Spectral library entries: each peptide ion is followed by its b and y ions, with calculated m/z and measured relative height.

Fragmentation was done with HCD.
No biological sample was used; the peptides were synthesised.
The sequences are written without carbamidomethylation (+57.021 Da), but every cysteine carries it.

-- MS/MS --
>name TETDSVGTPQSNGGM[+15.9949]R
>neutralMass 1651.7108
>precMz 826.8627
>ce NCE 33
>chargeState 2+
mass	I(rel)	assignment
175.119	12	y1
231.098	48	b2
332.145	11	b3
379.176	3	y3
431.695	8	y8(2+)
436.197	7	y4
447.172	13	b4
534.204	9	b5
550.240	7	y5
637.272	11	y6
690.294	2	b7
765.331	5	y7
862.384	100	y8
963.431	15	y9
1020.453	92	y10
1103.485	3	b11
1119.521	15	y11
1206.553	11	y12
1321.580	6	y13
1422.628	4	y14

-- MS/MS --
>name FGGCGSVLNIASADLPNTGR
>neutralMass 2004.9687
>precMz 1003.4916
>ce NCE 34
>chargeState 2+
mass	I(rel)	assignment
175.119	100	y1
544.284	24	y5
657.368	52	y6
772.395	6	y7
843.432	7	y8
930.464	23	y9
1001.501	39	y10
1114.585	25	y11
1228.628	30	y12
1341.712	33	y13
1440.781	10	y14

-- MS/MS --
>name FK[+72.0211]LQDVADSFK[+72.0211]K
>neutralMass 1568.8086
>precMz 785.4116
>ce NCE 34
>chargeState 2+
mass	I(rel)	assignment
147.113	28	y1
347.229	38	y2
348.192	100	b2
461.276	19	b3
494.297	12	y3
581.329	31	y4
696.356	17	y5
767.393	32	y6
803.430	6	b6
866.462	24	y7
874.467	12	b7
981.489	33	y8
1109.547	27	y9
1222.631	67	y10

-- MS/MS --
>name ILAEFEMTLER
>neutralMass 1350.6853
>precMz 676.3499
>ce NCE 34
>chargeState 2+
mass	I(rel)	assignment
175.119	15	y1
227.175	38	b2
298.213	8	b3
304.162	4	y2
417.246	4	y3
427.255	1	b4
463.226	1	y7(2+)
518.293	10	y4
649.334	20	y5
778.376	24	y6
925.445	46	y7
1054.487	32	y8
1125.525	100	y9
1238.609	16	y10

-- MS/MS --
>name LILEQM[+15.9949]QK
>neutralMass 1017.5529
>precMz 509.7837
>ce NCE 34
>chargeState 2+
mass	I(rel)	assignment
147.113	4	y1
227.175	42	b2
275.171	8	y2
340.158	1	y5(2+)
340.259	3	b3
396.700	4	y6(2+)
422.207	17	y3
453.242	1	y7(2+)
469.302	1	b4
550.265	20	y4
597.361	1	b5
679.308	36	y5
792.392	100	y6
905.476	11	y7

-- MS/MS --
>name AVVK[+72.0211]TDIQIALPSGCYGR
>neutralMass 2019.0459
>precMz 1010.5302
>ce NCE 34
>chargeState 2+
mass	I(rel)	assignment
171.113	72	b2
175.119	100	y1
232.140	17	y2
270.181	33	b3
395.204	17	y3
470.297	57	b4
571.345	20	b5
612.256	11	y5
686.372	38	b6
799.456	26	b7
927.515	18	b8
1040.599	15	b9
1111.636	11	b10

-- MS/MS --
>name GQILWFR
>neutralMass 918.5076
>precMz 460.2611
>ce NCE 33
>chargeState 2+
mass	I(rel)	assignment
175.119	26	y1
186.087	97	b2
299.171	13	b3
311.179	1	y4(2+)
322.187	20	y2
412.255	1	b4
508.267	69	y3
598.335	1	b5
621.351	100	y4
734.435	89	y5

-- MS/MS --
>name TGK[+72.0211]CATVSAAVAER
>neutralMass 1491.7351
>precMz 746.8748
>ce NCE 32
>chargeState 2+
mass	I(rel)	assignment
159.076	10	b2
175.119	97	y1
304.162	10	y2
352.190	2	y7(2+)
359.193	70	b3
375.199	54	y3
474.267	14	y4
474.726	6	b9(2+)
545.304	11	y5
567.782	2	y11(2+)
616.341	100	y6
659.819	3	b13(2+)
691.308	3	b6
696.351	1	y13(2+)
703.373	95	y7
802.442	31	y8
903.489	77	y9
948.445	8	b9
974.527	71	y10

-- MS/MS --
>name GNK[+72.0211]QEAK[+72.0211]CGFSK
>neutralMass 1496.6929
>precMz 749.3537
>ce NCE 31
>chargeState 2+
mass	I(rel)	assignment
147.113	25	y1
172.072	19	b2
234.145	50	y2
372.188	100	b3
381.213	9	y3
438.235	40	y4
499.734	6	y8(2+)
500.246	11	b4
563.763	1	y9(2+)
629.289	9	b5
632.785	1	b10(2+)
663.822	3	y10(2+)
700.326	5	b6
720.843	1	y11(2+)
900.442	4	b7
1117.494	1	b9
1126.520	1	y9
1351.595	1	b11

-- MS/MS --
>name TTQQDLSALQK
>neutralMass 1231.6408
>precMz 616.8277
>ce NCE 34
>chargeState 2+
mass	I(rel)	assignment
147.113	64	y1
203.103	36	b2
275.171	38	y2
331.161	8	b3
388.255	35	y3
459.220	6	b4
459.293	47	y4
546.325	84	y5
659.409	46	y6
774.363	6	b7
774.436	100	y7
902.494	86	y8
1030.553	44	y9

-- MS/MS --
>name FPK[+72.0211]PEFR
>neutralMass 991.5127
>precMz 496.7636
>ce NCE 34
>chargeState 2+
mass	I(rel)	assignment
175.119	100	y1
245.128	14	b2
322.187	29	y2
423.229	46	y6(2+)
445.245	7	b3
548.283	74	y4
748.399	25	y5
845.452	19	y6

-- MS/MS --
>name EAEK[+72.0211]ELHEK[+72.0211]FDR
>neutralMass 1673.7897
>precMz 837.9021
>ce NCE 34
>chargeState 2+
mass	I(rel)	assignment
175.119	63	y1
201.087	11	b2
290.146	10	y2
330.130	4	b3
437.214	19	y3
452.220	18	y6(2+)
508.762	7	y7(2+)
530.246	9	b4
573.283	3	y8(2+)
637.330	36	y4
659.288	9	b5
673.341	27	y9(2+)
737.862	14	y10(2+)
766.373	51	y5
772.372	3	b6
773.381	10	y11(2+)
903.432	100	y6
909.431	9	b7
1016.516	71	y7
1038.474	7	b8
1145.559	56	y8
1238.590	5	b9
1345.675	20	y9
1474.717	6	y10
1500.685	4	b11